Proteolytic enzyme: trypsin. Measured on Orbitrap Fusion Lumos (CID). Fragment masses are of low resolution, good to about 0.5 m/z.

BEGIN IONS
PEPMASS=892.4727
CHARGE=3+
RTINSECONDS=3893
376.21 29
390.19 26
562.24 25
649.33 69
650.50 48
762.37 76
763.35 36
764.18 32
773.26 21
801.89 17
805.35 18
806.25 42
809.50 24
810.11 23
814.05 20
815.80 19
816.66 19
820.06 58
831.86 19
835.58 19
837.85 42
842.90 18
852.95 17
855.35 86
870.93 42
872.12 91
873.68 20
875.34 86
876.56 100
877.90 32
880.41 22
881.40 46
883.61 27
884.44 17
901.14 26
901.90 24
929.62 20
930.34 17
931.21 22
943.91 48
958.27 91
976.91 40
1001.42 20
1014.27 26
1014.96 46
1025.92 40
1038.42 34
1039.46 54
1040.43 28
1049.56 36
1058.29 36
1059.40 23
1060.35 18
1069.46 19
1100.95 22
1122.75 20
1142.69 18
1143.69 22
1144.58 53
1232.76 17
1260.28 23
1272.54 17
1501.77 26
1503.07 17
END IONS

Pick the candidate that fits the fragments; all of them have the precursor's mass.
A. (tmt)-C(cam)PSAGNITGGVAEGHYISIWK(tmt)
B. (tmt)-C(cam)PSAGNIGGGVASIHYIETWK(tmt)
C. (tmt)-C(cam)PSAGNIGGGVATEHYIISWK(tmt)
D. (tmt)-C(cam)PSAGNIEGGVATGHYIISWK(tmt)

The answer is D, (tmt)-C(cam)PSAGNIEGGVATGHYIISWK(tmt). b and y ions with a match: 15 for A, 9 for B, 15 for C and 17 for D.

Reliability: firm, 99%
Ion assignments:
- 376.21: y1
- 390.19: b1
- 562.24: y2
- 649.33: y3
- 762.37: y4
- 763.35: y4 isotope
- 809.50: y13++
- 873.68: y14++
- 875.34: y5
- 901.14: b16++
- 930.34: y15++
- 1014.27: b18++
- 1038.42: y6
- 1058.29: b8
- 1059.40: b8 isotope
- 1143.69: y20++
- 1232.76: y8